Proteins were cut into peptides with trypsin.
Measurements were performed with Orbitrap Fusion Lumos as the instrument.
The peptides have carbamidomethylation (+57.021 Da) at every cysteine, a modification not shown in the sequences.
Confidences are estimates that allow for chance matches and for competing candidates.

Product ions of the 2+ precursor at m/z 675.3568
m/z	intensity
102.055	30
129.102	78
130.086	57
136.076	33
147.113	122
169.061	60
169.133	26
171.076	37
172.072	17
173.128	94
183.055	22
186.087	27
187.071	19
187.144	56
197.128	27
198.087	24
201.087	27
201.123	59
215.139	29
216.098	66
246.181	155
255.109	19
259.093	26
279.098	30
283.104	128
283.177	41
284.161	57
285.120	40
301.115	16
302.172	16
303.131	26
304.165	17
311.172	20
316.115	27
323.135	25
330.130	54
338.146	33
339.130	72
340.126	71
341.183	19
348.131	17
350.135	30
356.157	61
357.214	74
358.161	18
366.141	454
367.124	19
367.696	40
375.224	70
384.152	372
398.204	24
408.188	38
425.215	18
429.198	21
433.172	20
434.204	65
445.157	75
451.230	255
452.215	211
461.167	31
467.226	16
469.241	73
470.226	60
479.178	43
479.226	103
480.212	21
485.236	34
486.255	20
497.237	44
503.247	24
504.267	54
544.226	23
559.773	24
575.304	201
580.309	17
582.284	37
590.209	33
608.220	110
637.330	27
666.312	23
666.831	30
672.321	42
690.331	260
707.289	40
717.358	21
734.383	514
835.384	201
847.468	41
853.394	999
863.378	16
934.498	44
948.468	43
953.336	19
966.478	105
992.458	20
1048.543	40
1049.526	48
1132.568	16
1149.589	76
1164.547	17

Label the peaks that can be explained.
y5 637.330
y6 734.383
y6^2 367.696
y7 847.468
y8 934.498
y9 1048.543
y10 1149.589
y10^2 575.304
b2 201.123
b3 302.172
b5 503.247
y6-17 717.358
y10-17 1132.568
b3-18 284.161
b4-18 398.204
b5-18 485.236
a2 173.128
Y immonium 136.076

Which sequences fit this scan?
TVTNSIPPYTTR (prob. 99%)

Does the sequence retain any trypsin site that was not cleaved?
None were missed.